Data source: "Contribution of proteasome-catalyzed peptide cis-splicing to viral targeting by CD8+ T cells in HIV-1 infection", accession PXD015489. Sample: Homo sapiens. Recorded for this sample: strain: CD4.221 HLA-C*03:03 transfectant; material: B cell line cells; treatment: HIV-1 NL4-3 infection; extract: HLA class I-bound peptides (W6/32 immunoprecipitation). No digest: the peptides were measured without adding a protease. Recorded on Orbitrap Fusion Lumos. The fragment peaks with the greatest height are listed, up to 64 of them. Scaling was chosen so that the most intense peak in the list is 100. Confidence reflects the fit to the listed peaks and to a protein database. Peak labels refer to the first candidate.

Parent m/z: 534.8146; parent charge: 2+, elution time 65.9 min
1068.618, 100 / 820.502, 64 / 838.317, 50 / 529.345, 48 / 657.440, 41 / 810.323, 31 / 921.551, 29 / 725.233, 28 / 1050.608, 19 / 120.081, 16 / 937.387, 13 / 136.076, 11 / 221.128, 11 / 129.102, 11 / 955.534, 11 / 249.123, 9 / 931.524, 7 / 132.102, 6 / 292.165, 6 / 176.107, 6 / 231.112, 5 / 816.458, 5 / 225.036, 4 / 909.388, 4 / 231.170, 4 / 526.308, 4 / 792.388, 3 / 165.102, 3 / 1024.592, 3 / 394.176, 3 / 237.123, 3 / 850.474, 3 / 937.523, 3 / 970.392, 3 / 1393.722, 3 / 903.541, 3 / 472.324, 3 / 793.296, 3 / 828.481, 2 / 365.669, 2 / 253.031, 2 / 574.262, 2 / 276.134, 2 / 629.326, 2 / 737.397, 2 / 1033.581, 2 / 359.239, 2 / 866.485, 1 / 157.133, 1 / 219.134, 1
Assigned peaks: 120.081 is imm. F; 132.102 is y1; 136.076 is imm. Y; 221.128 is a2; 231.112 is b2-H2O; 249.123 is b2; 292.165 is int. YK; 359.239 is y3; 394.176 is b3-H2O; 472.324 is y4; 529.345 is y5; 657.440 is y6; 820.502 is y7; 866.485 is b7; 903.541 is y8-H2O; 921.551 is y8; 937.523 is b8; 1068.618 is prec
Assignment: FTYKGLRAL, probability 0.99
Mods: none
Chemical formula: C51H81N13O12
Precursor mass error: +1.8 ppm
Share of listed intensity explained: 60%
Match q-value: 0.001
Protein's organism: Homo sapiens
Observed mass: 1067.615 Da